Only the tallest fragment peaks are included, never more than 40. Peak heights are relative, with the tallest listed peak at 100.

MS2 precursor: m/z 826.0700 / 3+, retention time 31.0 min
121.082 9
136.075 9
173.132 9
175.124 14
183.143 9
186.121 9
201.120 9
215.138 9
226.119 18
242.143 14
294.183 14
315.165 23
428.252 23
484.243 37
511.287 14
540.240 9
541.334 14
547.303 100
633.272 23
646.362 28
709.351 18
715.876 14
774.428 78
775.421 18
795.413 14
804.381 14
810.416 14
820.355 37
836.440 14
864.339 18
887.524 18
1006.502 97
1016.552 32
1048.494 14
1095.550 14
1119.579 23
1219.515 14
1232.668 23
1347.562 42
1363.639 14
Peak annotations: 484.243 b5, 547.303 y4, 646.362 y5, 709.351 b7, 774.428 y6, 887.524 y7, 1016.552 y8, 1347.562 b12
Candidates:
1) VASPEPQTFDC(cam)DIEIQVPQFR - 0.90
Precursor mass error: +5.7 ppm | Intensity explained: 38% | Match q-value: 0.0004 | Observed mass: 2475.188 Da

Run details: Protease used: trypsin. What were the spectra measured on? TripleTOF 6600+.